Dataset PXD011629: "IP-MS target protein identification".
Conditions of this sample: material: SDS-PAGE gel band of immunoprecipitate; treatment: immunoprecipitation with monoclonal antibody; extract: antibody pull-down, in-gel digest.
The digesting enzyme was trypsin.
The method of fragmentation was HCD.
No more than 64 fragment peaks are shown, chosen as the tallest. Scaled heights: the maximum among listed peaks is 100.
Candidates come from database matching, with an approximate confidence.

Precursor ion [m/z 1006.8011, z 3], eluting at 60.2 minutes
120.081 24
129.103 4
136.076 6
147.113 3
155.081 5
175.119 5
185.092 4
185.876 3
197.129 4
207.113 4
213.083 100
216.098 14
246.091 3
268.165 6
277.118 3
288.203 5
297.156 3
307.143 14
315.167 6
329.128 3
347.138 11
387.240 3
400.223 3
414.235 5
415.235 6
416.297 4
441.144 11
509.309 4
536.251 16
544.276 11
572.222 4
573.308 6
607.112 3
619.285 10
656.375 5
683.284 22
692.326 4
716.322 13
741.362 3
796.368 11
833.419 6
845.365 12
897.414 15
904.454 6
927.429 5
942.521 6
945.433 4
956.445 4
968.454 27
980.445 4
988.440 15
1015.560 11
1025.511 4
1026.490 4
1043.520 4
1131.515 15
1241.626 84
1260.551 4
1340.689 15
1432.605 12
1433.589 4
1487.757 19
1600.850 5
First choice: MNTLLANGEVPGLFEGDEYATLM[Oxidation]TQC[Carbamidomethyl]K
Posterior probability: 99%
PTMs: oxidation on M23 and carbamidomethylation on C26
Elemental formula: C129H204N32O45S3
Calculated monoisotopic mass: 3017.3820 Da
Precursor error: -0.2 ppm
Intensity explained: 43%
Cleavages seen: 14 of 26
Order not fixed by the main ion series: M1-N2, A6-V10, P11-E15, G16-D17, T24-Q25
Annotated peaks: 120.081 Imm-F, 129.103 y1-18, 136.076 Imm-Y, 147.113 y1, 246.091 b2, 268.165 int(PGL), 307.143 y2, 329.128 b3-18, 347.138 b3, 415.235 int(PGLF), 536.251 y4, 544.276 int(PGLFE), 573.308 b5, 619.285 y5-64, 683.284 y5, 741.362 b7-17, 796.368 y6, 833.419 y7-64, 897.414 y7, 904.454 y8-64, 927.429 b9-17, 956.445 y17-64(2+), 968.454 y8, 988.440 y17(2+), 1025.511 b10-18, 1026.490 b10-17, 1043.520 b10, 1131.515 y9, 1260.551 y10, 1432.605 y12
Likely co-fragmented peptide: NTVVLFVPQQEAWVVER [z=2] - 175.119 y1, 216.098 b2, 315.167 b3, 414.235 b4, 1241.626 y10, 1340.689 y11, 1487.757 y12, 1600.850 y13